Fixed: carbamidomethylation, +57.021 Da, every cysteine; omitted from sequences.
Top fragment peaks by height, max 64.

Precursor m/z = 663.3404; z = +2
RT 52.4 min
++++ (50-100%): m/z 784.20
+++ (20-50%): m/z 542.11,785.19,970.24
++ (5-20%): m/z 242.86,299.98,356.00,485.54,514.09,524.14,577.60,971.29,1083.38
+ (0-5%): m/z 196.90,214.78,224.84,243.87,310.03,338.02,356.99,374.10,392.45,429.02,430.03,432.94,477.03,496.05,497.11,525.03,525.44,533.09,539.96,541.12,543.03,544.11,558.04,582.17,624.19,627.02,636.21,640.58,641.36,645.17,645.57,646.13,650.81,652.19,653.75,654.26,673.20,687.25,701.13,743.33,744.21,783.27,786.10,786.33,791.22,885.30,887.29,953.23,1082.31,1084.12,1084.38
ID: EIIWPEQGEPK
Confidence: 99%
PTMs: none
Mass error: -0.1 ppm
Share of listed intensity explained: 76%
Bonds covered: 6 of 10
Measured neutral mass: 1324.666 Da
Matched peaks:
  242.86 b2+
  338.02 b3-H2O+
  356.00 b3+
  356.99 b3+ M+1
  392.45 y7++
  430.03 y4+
  485.54 y8++
  514.09 a4+
  524.14 b4-H2O+
  525.03 b4-H2O+ M+1
  542.11 b4+
  543.03 b4+ M+1
  654.26 precursor-H2O++
  687.25 y6+
  784.20 y7+
  785.19 y7+ M+1
  970.24 y8+
  971.29 y8+ M+1
  1082.31 b9+
  1083.38 y9+

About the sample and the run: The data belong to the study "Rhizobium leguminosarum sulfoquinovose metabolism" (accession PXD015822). The origin of the sample is Rhizobium cf. leguminosarum. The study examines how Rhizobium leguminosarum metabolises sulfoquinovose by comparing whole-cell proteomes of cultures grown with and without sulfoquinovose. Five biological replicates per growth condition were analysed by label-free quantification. Whole-cell lysates in SDS buffer, acetone precipitation, urea/thiourea resuspension, TCEP reduction, chloroacetamide alkylation, overnight trypsin digestion, C18 StageTip cleanup; label-free DDA on LTQ Orbitrap Elite. Sample details: material: whole cell lysate; treatment: sulfoquinovose. The enzyme used for digestion was trypsin. Instrument = LTQ Orbitrap Elite; fragmentation = CID. MS2 resolution: low (0.5 m/z tolerance).